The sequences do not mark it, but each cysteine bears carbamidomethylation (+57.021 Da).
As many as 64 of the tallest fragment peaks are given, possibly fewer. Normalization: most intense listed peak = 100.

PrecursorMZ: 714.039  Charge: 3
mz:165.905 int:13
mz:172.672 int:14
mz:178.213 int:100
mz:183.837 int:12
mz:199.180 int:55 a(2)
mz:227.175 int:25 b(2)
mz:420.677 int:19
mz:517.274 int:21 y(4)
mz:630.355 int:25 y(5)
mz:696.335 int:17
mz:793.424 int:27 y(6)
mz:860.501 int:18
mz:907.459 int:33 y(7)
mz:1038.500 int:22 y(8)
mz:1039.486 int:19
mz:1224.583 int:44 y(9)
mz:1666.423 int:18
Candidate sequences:
1. LILGNYK[GG]WMNYLEVNR (prob. 0.90)
Molecular formula: C98H150N26O26S | Intensity explained: 52% | Backbone bonds with an ion: 7 of 15 | Precursor neutral mass: 2139.095 Da

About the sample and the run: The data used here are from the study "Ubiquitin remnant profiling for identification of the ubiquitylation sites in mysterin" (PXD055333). The biological material was derived from Homo sapiens. Recorded for this sample: strain: HEK293T; material: cells; genotype: mysterin ATPase mutant (K2426A/K2775A) overexpression; extract: K-ε-GG ubiquitin remnant peptide enrichment. The enzyme used for digestion was trypsin. Fragment spectra were generated by HCD and measured on Orbitrap Fusion Lumos.